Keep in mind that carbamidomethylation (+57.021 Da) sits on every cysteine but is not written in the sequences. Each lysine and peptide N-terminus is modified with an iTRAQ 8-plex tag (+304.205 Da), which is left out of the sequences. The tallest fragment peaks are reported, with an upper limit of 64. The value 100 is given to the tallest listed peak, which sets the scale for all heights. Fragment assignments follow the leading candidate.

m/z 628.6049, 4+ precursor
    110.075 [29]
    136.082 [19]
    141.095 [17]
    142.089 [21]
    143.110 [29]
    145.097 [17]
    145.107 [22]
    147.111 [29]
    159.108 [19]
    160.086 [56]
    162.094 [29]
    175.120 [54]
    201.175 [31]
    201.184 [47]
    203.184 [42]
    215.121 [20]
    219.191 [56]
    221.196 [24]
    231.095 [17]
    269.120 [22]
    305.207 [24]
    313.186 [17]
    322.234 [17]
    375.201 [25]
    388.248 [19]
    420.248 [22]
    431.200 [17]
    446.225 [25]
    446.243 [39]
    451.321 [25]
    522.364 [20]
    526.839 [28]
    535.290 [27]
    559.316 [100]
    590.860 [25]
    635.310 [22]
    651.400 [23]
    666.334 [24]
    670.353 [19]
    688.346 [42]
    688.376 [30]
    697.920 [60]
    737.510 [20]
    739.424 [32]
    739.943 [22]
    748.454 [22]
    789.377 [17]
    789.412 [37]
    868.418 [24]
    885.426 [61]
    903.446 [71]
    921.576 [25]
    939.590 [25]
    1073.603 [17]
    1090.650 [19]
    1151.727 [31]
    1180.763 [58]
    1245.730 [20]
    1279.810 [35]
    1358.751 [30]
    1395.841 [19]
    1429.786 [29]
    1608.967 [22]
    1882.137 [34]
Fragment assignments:
- 175.120: y1
- 375.201: y3
- 446.243: y4
- 559.316: y5
- 666.334: y12²⁺
- 670.353: y6-H2O
- 688.376: y6
- 697.920: b7²⁺
- 737.510: b1
- 739.943: b8-NH3²⁺
- 748.454: b8²⁺
- 789.412: y7
- 885.426: y8-H2O
- 903.446: y8
- 939.590: b3
- 1180.763: b5
- 1279.810: b6
- 1608.967: b9
Rank 1: KTTLQVDTLNTELAAER (almost certain)
Modifications: only the fixed ones
Calculated monoisotopic mass: 2510.4165 Da
Mass error: -10.4 ppm
Cleavages seen: 13 of 16
Protein match: Myosin-10 (Myh10, Q61879)
Observed mass: 2510.390 Da

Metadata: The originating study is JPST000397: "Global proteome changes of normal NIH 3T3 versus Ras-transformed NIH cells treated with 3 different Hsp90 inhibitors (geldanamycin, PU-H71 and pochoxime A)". Species: Mus musculus. The protease here was trypsin. The data come from TripleTOF 5600.